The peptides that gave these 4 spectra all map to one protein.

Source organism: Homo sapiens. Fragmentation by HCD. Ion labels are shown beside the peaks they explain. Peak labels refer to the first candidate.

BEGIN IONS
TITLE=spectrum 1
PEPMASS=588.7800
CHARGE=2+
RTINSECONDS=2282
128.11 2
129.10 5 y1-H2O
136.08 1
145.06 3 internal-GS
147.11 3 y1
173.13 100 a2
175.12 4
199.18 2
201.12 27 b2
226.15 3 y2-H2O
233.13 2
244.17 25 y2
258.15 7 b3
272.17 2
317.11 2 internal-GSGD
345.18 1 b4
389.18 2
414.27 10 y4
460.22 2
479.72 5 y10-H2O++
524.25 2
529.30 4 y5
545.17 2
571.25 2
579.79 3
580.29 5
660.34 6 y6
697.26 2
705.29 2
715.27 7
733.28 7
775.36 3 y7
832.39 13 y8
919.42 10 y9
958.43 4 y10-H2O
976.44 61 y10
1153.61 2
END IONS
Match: SLGSGDMDGLPK (firm)

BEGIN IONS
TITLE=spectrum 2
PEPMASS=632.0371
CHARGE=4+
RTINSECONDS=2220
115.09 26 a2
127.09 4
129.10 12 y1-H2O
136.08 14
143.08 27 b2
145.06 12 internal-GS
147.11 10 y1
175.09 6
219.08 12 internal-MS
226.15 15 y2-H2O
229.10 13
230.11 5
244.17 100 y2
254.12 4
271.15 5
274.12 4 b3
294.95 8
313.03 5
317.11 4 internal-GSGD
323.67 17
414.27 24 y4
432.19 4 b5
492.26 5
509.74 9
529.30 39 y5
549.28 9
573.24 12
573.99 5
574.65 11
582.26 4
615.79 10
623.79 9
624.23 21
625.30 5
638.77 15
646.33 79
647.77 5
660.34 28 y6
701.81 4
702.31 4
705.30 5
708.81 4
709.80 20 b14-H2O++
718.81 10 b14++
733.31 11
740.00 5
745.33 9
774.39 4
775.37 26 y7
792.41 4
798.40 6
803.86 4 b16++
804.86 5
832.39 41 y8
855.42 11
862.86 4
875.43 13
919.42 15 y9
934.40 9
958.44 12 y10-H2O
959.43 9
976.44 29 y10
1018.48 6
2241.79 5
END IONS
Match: AAMSAM[Oxidation]EPHHVNGSLGSGDMDGLPK (firm)

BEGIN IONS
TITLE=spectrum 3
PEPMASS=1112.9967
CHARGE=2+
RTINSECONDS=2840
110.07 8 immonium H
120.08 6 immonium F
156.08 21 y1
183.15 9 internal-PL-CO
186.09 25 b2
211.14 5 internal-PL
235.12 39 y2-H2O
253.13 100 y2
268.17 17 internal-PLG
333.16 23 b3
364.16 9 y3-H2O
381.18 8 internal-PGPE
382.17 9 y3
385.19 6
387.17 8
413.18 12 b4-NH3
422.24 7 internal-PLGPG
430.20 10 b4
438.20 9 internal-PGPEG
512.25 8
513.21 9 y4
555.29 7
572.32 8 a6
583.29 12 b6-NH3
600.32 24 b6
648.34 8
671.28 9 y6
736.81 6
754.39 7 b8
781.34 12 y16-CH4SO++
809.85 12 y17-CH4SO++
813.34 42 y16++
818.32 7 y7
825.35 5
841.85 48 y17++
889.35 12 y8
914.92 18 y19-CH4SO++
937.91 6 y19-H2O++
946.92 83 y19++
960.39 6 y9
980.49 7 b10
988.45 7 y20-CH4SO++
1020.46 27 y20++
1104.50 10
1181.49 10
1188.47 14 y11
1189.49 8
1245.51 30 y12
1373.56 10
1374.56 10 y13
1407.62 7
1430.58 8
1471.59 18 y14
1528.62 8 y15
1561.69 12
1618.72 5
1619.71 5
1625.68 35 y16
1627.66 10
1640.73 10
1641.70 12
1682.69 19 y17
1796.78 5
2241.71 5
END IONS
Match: ANFPLGPGPEGPMAAM[Oxidation]SAMEPH (firm)

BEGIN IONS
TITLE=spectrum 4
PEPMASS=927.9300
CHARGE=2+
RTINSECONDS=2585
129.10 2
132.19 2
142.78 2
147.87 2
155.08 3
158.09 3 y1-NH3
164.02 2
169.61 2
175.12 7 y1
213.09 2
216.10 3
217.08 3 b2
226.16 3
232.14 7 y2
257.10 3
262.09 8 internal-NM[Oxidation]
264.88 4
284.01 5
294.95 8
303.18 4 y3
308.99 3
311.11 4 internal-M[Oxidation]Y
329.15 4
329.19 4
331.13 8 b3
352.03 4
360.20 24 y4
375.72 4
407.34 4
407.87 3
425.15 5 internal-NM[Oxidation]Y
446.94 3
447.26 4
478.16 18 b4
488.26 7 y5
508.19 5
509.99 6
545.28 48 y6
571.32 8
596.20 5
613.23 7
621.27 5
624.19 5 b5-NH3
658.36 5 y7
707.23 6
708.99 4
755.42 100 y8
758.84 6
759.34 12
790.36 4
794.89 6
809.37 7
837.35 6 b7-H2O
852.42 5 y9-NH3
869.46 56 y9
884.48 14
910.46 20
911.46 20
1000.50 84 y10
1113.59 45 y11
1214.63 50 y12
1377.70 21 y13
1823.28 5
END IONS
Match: SENM[Oxidation]YTIMNPIGQGAGR (firm)

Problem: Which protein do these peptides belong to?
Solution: Single-stranded DNA-binding protein 4 (SSBP4, Q9BWG4).

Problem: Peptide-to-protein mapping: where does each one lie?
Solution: SENMYTIMNPIGQGAGR (286-302), ANFPLGPGPEGPMAAMSAMEPH (303-324), AAMSAMEPHHVNGSLGSGDMDGLPK (316-340), SLGSGDMDGLPK (329-340).

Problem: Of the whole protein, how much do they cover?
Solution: Sequence coverage is 14% (55 of 385 residues).